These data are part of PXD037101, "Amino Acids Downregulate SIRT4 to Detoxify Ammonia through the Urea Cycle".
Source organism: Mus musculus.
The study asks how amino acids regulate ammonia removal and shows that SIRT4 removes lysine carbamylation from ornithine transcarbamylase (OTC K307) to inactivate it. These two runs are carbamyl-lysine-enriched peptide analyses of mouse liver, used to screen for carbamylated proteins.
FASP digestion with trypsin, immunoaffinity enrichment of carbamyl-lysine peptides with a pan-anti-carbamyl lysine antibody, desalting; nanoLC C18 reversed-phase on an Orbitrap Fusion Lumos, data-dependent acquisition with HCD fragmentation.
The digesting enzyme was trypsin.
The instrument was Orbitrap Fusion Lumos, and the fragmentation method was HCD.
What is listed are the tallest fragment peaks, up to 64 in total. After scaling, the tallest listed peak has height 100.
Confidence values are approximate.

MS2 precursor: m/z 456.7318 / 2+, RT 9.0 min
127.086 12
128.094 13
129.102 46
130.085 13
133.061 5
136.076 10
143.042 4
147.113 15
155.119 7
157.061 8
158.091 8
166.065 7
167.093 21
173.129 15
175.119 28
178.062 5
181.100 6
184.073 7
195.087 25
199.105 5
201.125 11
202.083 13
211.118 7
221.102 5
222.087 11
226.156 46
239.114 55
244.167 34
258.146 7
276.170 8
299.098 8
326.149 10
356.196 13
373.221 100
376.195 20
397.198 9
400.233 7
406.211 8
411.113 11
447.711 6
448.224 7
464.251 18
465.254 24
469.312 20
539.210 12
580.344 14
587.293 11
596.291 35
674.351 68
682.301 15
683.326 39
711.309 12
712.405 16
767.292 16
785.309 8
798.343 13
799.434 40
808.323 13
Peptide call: THSVDPTR (98%)
Chemical formula: C37H61N13O14 | Monoisotopic mass: 911.4461 Da | Precursor error: +3.2 ppm | Share of listed intensity explained: 32% | Bond coverage: 6 of 7 | From protein: Palmitoyltransferase ZDHHC17 (Zdhhc17, Q80TN5) | Protein positions: 201-208 | Protein's organism: Mus musculus | Precursor neutral mass: 911.449 Da
Assigned peaks: 158.091 (y(1)-NH3), 175.119 (y(1)), 211.118 (a(2)), 221.102 (b(2)-H2O), 239.114 (b(2)), 276.170 (y(2)), 326.149 (b(3)), 356.196 (y(3)-NH3), 373.221 (y(3)), 397.198 (y(7)-H2O++), 406.211 (y(7)++), 448.224 (parent-NH3++), 674.351 (y(6))